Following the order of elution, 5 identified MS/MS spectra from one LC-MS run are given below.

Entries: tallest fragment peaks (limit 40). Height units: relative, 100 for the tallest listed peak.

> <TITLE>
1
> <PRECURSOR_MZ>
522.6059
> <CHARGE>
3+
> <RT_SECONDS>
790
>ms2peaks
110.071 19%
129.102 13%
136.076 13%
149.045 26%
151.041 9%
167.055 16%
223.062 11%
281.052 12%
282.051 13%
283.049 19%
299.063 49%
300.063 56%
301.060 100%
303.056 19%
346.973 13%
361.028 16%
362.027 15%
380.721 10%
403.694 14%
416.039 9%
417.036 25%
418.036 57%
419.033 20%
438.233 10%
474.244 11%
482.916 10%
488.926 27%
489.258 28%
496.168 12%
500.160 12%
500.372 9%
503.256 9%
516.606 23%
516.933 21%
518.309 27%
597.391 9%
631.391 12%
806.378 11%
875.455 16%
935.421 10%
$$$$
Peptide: RNKYEDEINKRT
Certainty: 90%
Calculated monoisotopic mass: 1564.7958 Da; Precursor neutral mass: 1564.796 Da; Order not fixed by the main ion series: R1-E5, N9-T12
Ion assignments:
  518.309 y4
  516.606 precursor-H2O+++
  516.933 precursor-NH3+++
  875.455 y7
  403.694 b6++
  136.076 Imm-Y
  631.391 y5
  806.378 b6
  380.721 y6++
  935.421 b7
  438.233 y7++

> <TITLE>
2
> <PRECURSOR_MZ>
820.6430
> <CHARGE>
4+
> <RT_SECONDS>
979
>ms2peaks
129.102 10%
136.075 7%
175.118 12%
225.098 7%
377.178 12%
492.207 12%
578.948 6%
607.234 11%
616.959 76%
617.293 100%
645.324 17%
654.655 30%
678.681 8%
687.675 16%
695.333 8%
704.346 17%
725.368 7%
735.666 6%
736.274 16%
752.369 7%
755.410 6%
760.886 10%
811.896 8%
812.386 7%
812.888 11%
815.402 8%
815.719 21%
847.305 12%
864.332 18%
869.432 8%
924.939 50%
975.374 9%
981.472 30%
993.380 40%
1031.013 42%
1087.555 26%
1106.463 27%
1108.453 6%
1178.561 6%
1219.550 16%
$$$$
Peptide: SHEQKGRHQHGSHGGLDIVIIEQEDDSDR
Certainty: 90%
Calculated monoisotopic mass: 3278.5413 Da; Precursor neutral mass: 3278.543 Da; Order not fixed by the main ion series: S1-H2, E3-D17, S27-D28
Ion assignments:
  617.293 b17+++ M+1
  616.959 b17+++
  924.939 b17++
  1031.013 b19++
  993.380 y8
  981.472 b18++
  654.655 b18+++
  1106.463 y9
  1087.555 b20++
  864.332 y7
  1219.550 y10
  687.675 b19+++
  736.274 y6
  377.178 y3
  175.118 y1
  847.305 y7-NH3
  492.207 y4
  607.234 y5
  975.374 y8-H2O
  225.098 b2
  725.368 b20+++

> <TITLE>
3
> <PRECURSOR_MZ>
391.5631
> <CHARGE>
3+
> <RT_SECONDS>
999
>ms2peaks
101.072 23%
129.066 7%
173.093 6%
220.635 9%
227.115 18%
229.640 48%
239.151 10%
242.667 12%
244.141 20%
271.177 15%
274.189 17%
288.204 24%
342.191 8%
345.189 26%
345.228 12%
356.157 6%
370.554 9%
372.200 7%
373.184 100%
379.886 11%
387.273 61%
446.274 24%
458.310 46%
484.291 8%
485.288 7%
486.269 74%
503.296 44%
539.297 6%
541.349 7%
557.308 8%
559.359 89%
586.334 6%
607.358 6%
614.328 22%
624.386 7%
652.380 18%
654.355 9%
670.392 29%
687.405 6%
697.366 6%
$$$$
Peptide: SREIQTAVRL
Certainty: 99%
Calculated monoisotopic mass: 1171.6673 Da; Precursor neutral mass: 1171.667 Da; Order not fixed by the main ion series: S1-R2, R9-L10
Ion assignments:
  373.184 b3
  559.359 y5
  486.269 b4
  387.273 y3
  458.310 y4
  670.392 y6-NH3
  345.189 a3
  288.204 y2
  101.072 Imm-Q
  614.328 b5
  244.141 b2
  227.115 b2-NH3
  271.177 y2-NH3
  541.349 y5-H2O
  697.366 b6-H2O
  356.157 b3-NH3
  586.334 a5
  173.093 internal-TA

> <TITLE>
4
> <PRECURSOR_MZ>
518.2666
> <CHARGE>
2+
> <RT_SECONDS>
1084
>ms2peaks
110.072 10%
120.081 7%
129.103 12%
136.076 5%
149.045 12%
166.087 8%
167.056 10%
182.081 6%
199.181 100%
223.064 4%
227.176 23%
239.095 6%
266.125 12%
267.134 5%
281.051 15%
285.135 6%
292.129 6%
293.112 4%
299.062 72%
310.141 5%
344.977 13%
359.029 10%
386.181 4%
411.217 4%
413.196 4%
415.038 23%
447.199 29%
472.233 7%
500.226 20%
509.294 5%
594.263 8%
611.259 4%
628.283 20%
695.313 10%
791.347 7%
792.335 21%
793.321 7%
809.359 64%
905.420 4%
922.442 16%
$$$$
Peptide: IINTFHQY
Certainty: 99%
Calculated monoisotopic mass: 1034.5185 Da; Precursor neutral mass: 1034.519 Da; Order not fixed by the main ion series: none
Ion assignments:
  199.181 a2
  809.359 y6
  447.199 y3
  227.176 b2
  792.335 y6-NH3
  500.226 internal-NTFH
  922.442 y7
  266.125 internal-HQ
  695.313 y5
  110.072 Imm-H
  594.263 y4
  791.347 y6-H2O
  120.081 Imm-F
  285.135 internal-FH
  182.081 y1
  292.129 y2-H2O
  310.141 y2
  136.076 Imm-Y
  293.112 y2-NH3
  905.420 y7-NH3
  413.196 internal-FHQ
  386.181 internal-TFH

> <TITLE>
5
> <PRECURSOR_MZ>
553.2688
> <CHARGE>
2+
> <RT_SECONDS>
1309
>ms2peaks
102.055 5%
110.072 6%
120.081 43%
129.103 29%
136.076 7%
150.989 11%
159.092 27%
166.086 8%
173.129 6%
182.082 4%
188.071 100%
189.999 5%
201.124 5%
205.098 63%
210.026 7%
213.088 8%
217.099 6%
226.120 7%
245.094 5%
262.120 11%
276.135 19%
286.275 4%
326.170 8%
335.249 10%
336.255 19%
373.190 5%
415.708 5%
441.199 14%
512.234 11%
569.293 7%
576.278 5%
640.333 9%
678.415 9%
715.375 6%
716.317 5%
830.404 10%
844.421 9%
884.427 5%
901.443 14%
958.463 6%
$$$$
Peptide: FNKPDIDAW
Certainty: 99%
Calculated monoisotopic mass: 1104.5240 Da; Precursor neutral mass: 1104.523 Da; Order not fixed by the main ion series: K3-I6
Ion assignments:
  205.098 y1
  120.081 Imm-F
  159.092 Imm-W
  276.135 y2
  441.199 internal-PDID
  901.443 b8
  512.234 internal-PDIDA
  262.120 b2
  830.404 b7
  844.421 y7
  213.088 internal-PD
  326.170 internal-PDI
  958.463 y8
  715.375 b6
  373.190 b3-NH3
  245.094 b2-NH3
  415.708 b7++

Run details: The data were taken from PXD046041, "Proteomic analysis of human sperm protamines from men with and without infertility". The origin of the sample is Homo sapiens. The sample: material: sperm; extract: acid-extracted protamines, gel bands of protamine 1 and 2. Digestion: chymotrypsin. The peptides were measured on Orbitrap Fusion Lumos.